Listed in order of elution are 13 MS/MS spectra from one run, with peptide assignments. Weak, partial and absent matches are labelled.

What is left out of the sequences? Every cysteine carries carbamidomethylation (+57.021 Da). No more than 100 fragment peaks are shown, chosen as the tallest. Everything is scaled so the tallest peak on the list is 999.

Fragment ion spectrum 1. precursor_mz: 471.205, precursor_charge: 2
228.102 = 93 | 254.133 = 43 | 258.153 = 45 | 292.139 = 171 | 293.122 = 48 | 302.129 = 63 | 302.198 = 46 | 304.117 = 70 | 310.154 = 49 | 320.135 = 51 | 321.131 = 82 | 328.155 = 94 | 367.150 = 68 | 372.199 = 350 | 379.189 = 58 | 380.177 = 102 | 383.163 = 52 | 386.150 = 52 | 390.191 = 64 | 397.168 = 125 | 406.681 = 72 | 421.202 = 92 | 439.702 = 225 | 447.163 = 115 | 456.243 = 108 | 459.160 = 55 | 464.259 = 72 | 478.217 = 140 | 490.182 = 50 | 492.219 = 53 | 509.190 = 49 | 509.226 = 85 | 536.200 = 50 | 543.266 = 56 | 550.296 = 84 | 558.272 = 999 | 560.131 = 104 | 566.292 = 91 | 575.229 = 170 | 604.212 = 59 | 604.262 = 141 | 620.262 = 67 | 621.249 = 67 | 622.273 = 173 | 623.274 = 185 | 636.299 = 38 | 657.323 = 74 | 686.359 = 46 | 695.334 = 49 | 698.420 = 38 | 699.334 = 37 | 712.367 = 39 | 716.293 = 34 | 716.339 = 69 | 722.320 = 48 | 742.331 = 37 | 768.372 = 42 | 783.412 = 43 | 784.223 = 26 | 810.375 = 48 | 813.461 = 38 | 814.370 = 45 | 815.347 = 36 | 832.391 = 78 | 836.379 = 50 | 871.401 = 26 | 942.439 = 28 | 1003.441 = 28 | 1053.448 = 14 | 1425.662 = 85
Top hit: not identified

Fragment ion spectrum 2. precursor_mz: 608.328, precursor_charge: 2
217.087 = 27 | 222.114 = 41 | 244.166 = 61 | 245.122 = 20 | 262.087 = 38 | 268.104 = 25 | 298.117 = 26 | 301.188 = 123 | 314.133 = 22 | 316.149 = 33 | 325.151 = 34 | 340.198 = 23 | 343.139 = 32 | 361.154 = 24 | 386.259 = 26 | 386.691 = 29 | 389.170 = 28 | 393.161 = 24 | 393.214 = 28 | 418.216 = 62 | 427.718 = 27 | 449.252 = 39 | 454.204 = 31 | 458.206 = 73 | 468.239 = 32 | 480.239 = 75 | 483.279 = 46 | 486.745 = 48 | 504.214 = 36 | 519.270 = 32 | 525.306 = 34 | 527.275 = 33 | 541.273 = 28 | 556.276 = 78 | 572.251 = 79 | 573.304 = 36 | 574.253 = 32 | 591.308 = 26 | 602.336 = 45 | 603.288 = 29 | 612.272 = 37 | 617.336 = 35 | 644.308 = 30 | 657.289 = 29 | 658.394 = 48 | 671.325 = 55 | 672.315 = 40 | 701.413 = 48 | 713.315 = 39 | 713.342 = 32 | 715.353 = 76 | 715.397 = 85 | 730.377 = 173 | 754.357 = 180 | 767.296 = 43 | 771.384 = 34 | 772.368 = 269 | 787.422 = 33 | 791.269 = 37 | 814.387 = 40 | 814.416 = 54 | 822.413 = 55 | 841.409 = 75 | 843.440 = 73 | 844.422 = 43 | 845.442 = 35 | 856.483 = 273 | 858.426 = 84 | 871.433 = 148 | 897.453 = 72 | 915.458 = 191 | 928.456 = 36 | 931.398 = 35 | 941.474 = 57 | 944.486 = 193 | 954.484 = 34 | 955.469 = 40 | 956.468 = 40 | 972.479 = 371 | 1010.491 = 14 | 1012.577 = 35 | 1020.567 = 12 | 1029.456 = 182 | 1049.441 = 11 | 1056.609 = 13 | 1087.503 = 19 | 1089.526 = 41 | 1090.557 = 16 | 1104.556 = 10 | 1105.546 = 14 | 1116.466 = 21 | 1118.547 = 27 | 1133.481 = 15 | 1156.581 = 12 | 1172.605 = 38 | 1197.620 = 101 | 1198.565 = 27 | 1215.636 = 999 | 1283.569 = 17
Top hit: unidentified

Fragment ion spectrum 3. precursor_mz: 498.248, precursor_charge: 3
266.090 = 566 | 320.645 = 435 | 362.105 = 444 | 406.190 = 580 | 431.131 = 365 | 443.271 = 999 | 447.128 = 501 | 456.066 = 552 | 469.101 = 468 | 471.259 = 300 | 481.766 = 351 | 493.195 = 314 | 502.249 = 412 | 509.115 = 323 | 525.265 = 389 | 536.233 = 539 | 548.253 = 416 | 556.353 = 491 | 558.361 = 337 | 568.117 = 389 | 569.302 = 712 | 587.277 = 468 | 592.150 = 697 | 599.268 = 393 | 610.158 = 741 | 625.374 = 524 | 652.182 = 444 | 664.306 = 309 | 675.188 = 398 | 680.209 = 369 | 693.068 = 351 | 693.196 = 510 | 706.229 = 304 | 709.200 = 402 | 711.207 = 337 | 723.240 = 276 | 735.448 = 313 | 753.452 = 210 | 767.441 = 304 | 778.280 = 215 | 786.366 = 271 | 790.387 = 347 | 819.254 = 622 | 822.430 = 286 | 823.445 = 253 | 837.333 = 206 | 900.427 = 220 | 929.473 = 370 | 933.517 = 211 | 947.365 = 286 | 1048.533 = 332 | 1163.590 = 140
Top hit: no peptide assigned

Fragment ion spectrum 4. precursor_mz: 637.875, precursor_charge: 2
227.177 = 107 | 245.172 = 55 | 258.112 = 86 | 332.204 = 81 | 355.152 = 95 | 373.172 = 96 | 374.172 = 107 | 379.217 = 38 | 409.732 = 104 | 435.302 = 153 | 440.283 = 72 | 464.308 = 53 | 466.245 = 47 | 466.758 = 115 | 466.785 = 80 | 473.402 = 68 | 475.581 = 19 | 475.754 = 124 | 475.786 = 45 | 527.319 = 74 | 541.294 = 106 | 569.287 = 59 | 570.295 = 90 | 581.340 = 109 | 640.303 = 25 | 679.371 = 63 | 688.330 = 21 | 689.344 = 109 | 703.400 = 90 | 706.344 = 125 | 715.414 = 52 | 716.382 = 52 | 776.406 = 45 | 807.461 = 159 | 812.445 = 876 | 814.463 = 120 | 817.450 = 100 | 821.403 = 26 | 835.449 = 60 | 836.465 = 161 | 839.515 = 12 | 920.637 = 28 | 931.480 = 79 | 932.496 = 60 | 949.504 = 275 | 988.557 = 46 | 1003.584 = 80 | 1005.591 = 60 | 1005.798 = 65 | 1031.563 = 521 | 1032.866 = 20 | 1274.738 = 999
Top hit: LLVHPSTSPVPK (0.85) or anything else (0.15)
Chemical formula: C59H99N15O16 | Monoisotopic mass: 1273.7394 Da
Fragment annotation:
1274.738,p+
812.445,y8+
1031.563,y10-NH3+
949.504,y9+
466.758,b9++
581.340,y11++
227.177,b2+
817.450,b8-H2O+
373.172,internal-PSTS
931.480,y9-H2O+
527.319,y5+
440.283,y4+
932.496,y9-NH3+
835.449,b8+
569.287,internal-PSTSPV
466.245,y9-H2O++

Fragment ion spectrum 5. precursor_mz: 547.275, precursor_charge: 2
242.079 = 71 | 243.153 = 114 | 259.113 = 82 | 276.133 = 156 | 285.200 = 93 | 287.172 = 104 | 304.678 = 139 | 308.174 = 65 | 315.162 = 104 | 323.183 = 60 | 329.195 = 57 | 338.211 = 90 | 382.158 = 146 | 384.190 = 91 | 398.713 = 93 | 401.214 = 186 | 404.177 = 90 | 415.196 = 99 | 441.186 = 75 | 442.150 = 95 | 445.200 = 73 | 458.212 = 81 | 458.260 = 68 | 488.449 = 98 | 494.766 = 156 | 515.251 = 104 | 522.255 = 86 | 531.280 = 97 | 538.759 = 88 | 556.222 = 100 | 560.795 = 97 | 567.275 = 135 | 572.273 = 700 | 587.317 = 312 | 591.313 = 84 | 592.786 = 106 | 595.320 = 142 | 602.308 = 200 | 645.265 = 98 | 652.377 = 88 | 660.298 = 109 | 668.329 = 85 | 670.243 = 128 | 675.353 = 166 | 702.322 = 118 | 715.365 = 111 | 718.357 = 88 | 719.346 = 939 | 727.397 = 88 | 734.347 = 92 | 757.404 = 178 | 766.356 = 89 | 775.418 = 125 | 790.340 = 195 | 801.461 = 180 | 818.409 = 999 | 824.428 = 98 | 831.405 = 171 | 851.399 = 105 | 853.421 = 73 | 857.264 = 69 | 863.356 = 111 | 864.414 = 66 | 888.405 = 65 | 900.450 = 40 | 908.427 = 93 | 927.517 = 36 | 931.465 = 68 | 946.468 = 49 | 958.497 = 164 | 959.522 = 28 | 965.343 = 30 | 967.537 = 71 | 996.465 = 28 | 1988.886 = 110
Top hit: AGFVGEAWTR (0.45) or anything else (0.55)
Fragment annotation:
818.409,y7+
719.346,y6+
276.133,b3+
702.322,y6-NH3+
538.759,p-NH3++

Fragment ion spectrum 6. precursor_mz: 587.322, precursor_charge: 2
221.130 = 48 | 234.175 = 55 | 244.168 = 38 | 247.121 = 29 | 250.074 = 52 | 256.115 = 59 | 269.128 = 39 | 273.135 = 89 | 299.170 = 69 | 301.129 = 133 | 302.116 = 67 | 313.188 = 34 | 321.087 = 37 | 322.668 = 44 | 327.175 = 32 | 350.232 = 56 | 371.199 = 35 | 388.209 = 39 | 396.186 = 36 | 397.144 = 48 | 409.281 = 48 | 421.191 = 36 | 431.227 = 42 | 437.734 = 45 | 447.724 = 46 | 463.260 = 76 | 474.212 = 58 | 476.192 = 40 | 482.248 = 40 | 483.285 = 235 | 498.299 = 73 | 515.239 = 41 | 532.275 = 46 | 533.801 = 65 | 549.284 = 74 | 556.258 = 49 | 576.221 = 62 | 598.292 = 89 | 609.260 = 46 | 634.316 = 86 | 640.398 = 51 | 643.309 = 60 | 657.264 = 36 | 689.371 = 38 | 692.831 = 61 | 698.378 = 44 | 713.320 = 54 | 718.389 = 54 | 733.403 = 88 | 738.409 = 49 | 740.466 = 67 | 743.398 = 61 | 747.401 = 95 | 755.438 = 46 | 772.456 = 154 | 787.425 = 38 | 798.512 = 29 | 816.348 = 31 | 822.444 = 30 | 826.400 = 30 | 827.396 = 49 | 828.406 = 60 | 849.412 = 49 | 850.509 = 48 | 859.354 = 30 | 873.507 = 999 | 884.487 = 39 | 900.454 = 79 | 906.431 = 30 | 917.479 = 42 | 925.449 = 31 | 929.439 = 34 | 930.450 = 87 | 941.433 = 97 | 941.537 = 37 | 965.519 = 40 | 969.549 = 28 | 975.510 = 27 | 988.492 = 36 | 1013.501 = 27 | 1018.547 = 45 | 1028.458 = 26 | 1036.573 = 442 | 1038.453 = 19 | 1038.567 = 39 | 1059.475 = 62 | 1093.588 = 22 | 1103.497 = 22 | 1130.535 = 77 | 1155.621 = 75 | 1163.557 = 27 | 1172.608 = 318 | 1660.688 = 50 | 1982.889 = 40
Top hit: HYTNASLLVR (0.65) or anything else (0.35)
Fragment annotation:
873.507,y8+
1036.573,y9+
772.456,y7+
301.129,b2+
273.135,a2+
900.454,b8+
640.398,y6-H2O+
755.438,y7-NH3+
1018.547,y9-H2O+
657.264,b6-NH3+

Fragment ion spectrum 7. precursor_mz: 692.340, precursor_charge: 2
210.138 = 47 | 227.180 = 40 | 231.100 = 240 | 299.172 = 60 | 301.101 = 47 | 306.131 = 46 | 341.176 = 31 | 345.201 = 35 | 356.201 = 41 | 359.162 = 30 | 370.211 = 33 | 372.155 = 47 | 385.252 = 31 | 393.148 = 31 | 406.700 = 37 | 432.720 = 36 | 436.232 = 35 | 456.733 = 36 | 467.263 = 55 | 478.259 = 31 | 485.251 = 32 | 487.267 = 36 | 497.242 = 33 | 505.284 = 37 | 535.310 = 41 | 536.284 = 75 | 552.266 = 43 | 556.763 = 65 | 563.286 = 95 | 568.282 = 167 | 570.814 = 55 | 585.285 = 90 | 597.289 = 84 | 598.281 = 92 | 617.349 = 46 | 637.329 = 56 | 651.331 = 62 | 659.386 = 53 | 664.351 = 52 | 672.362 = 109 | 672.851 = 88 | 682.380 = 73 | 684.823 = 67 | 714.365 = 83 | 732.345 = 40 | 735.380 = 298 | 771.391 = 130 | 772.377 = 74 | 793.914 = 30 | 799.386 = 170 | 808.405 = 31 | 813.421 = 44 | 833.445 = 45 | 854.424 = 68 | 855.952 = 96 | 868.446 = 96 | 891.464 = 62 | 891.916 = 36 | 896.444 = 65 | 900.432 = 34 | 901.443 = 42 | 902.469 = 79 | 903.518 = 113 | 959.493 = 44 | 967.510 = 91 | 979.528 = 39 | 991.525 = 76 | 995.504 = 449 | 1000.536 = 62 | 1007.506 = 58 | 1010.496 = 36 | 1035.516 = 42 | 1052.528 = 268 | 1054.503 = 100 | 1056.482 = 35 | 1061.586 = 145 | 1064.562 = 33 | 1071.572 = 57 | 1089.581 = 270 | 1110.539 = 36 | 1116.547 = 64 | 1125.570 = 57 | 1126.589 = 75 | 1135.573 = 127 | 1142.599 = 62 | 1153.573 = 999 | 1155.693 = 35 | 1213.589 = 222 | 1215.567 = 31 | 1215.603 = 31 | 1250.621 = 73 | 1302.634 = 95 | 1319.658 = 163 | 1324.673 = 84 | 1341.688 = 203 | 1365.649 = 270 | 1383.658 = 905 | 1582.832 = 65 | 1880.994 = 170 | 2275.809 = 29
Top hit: not identified

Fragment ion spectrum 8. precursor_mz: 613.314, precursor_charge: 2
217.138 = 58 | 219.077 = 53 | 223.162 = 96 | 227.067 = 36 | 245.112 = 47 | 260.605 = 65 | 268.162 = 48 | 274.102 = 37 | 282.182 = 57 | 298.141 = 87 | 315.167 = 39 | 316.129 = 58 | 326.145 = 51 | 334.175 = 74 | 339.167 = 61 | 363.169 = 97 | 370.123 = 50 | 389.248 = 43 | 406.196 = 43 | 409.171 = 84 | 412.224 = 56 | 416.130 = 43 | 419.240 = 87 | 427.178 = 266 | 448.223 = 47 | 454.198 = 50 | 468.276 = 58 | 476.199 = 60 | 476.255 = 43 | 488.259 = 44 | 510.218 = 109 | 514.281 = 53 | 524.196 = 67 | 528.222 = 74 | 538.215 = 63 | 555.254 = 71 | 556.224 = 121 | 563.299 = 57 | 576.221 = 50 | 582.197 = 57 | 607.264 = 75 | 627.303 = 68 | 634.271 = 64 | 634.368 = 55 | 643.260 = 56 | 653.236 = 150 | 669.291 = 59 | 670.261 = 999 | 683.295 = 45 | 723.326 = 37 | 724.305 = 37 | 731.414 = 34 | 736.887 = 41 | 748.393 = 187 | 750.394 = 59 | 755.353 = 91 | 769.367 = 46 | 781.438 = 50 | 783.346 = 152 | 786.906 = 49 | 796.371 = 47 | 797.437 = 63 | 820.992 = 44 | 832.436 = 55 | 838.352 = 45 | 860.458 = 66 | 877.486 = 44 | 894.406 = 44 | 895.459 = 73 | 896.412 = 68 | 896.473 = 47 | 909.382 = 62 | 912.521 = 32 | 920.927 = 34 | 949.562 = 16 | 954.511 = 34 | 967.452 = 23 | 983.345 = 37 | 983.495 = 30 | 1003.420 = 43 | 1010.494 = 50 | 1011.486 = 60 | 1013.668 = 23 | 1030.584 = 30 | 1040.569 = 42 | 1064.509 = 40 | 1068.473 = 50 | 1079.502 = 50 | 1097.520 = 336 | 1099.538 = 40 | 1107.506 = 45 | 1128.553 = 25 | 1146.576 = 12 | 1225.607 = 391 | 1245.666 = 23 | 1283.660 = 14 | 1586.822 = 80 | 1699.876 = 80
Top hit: KSDFDLTPFR (0.80) or anything else (0.20)
Fragment annotation:
1225.607,p+
1097.520,y9+
748.393,y6+
419.240,y3+
895.459,y7+
1010.494,y8+
576.221,b5-NH3+
1079.502,y9-H2O+

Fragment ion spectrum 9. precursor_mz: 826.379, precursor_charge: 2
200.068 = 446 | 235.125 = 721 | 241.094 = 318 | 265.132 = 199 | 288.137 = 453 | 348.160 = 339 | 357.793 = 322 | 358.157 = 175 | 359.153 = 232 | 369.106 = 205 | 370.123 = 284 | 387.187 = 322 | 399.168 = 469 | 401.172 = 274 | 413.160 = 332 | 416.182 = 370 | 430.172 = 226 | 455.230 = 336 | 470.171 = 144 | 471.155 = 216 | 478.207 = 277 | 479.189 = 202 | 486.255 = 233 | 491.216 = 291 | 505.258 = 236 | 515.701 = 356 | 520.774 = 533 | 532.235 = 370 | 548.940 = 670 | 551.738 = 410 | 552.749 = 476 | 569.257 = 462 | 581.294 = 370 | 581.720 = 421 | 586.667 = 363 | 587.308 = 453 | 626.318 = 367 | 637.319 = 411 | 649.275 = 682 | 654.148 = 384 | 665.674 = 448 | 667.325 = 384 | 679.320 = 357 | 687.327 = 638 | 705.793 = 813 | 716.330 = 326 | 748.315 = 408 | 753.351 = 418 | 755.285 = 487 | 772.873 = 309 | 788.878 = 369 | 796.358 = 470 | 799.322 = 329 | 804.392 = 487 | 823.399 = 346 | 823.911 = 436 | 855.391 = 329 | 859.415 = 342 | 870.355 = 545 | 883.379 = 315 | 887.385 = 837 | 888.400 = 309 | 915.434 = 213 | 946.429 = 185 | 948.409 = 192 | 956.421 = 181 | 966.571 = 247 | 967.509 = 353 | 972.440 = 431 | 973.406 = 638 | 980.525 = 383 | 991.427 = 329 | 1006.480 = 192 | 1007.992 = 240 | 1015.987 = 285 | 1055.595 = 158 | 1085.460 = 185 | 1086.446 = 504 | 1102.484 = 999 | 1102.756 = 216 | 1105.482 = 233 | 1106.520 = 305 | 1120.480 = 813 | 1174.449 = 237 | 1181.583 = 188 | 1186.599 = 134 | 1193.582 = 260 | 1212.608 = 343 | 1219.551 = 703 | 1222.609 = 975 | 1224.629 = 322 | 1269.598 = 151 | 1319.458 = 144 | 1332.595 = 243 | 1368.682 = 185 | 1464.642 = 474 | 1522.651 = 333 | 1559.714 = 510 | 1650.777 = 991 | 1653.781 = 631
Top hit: no reliable match

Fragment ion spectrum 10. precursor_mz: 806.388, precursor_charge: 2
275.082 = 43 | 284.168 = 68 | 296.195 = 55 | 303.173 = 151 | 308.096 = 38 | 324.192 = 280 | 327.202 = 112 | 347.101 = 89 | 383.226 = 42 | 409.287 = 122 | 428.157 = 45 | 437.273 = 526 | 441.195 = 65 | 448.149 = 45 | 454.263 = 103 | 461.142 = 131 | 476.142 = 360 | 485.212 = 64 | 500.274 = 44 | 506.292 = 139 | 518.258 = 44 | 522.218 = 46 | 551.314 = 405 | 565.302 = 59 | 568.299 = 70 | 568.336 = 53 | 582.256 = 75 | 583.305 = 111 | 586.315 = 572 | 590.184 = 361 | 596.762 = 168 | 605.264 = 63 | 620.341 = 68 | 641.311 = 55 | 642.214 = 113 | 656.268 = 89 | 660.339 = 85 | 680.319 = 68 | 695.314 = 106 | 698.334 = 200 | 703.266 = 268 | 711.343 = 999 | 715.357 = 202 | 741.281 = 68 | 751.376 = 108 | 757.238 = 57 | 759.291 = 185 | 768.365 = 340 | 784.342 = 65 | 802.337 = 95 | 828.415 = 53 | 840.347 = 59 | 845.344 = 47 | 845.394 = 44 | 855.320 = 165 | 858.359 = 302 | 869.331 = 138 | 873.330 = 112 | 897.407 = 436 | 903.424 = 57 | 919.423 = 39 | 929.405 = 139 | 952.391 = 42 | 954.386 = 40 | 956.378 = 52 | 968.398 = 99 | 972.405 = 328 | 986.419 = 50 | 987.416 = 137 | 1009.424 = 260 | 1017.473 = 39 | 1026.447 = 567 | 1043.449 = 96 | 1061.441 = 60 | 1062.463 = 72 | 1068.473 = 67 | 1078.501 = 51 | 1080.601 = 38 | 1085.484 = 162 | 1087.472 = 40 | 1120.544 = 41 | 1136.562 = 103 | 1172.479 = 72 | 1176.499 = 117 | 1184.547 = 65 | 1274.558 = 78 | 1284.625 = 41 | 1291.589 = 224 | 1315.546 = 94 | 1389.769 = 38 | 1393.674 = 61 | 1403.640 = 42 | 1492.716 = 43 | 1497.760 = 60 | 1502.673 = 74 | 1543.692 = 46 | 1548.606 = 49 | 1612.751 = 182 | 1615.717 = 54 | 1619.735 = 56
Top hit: no peptide assigned

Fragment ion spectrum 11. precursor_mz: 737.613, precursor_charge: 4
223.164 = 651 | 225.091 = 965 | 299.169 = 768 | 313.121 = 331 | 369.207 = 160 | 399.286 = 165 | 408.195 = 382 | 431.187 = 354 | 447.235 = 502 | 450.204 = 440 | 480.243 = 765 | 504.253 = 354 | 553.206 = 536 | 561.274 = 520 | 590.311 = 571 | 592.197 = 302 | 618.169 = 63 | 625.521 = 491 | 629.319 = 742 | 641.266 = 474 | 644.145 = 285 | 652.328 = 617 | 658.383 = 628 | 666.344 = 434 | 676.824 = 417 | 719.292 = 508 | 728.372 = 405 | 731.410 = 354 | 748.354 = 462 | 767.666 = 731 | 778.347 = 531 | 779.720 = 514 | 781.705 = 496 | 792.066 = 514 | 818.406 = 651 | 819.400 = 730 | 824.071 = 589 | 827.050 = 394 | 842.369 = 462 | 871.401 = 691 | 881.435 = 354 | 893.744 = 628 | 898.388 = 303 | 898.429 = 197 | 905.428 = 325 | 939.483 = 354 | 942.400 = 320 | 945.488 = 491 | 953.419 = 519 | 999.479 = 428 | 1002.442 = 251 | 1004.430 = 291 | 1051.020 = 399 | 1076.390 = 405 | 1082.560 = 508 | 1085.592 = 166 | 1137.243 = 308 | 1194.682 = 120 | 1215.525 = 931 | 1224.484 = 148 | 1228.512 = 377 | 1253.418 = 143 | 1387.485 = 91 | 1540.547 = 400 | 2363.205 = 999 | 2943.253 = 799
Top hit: no confident match

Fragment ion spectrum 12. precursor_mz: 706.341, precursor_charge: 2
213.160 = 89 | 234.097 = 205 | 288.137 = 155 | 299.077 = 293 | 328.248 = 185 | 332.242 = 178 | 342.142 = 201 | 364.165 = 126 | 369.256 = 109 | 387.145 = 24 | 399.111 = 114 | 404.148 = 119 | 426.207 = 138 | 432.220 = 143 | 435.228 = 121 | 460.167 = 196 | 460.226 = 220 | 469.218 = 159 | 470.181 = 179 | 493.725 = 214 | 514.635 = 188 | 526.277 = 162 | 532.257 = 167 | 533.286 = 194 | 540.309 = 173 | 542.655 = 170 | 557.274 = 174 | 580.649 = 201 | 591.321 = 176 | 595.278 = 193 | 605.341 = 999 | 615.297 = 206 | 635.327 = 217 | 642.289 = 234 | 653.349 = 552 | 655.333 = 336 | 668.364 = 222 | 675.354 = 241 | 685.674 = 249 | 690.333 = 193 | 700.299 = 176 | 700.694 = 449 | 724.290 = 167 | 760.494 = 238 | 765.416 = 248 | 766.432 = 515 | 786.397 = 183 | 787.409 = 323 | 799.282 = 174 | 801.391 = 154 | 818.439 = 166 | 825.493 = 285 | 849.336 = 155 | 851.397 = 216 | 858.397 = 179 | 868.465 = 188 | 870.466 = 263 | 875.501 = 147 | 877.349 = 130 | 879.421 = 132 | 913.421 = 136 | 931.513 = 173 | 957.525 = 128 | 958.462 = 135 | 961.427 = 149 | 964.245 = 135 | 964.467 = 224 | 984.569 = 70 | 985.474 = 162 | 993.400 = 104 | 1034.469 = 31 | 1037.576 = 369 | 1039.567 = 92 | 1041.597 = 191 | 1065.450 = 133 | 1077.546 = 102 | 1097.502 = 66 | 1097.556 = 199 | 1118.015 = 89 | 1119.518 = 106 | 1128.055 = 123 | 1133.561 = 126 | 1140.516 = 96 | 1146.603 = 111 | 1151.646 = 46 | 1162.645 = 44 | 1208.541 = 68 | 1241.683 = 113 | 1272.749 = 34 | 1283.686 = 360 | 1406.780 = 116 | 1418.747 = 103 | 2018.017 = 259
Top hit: unassigned

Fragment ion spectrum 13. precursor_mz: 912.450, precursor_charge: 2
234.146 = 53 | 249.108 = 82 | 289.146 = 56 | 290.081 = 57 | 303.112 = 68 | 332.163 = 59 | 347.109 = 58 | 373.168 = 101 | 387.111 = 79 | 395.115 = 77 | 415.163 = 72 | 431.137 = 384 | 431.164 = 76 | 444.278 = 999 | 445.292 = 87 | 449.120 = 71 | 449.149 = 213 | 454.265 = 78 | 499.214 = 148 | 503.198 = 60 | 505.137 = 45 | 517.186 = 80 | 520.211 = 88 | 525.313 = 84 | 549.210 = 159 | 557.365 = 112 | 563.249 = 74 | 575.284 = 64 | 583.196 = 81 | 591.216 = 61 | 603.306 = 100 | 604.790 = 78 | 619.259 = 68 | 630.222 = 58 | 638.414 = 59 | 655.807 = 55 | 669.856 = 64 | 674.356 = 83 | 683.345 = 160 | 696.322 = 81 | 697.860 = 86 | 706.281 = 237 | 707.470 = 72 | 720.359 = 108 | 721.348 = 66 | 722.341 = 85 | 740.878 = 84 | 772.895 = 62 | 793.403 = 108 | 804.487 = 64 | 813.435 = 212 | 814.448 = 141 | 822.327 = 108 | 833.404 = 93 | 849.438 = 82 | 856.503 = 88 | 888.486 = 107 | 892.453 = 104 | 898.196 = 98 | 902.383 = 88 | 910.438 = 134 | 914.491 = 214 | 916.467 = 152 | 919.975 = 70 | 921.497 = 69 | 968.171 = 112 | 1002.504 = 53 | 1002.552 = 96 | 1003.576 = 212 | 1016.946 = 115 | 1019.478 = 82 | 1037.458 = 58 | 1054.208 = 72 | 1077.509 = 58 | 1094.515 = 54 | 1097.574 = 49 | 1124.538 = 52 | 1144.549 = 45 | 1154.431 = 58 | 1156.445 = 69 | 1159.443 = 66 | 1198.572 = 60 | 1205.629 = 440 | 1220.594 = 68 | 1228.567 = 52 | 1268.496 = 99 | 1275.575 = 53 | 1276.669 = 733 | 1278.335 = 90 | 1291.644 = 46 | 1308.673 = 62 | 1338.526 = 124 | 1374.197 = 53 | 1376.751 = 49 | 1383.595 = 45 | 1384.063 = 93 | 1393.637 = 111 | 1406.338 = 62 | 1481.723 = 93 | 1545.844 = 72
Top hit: CTWVASDFDALIPSLK as its M+1 isotope (0.20) or EGFDVSKFIWVQQPGS (0.10) or anything else (0.70)
Fragment annotation, taking the likeliest candidate:
444.278,y4+
1276.669,y12+
1205.629,y11+
1003.576,y9+
557.365,y5+
373.168,internal-VASD
856.503,y8+
772.895,y14-NH3++

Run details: The analysed material came from Escherichia coli. Experimental condition: run type: fraction series; extract: tryptic digest, SCX StageTip fractionation; fraction: SCX fraction 1. The proteins had been digested by trypsin. The mass spectrometer was timsTOF Pro.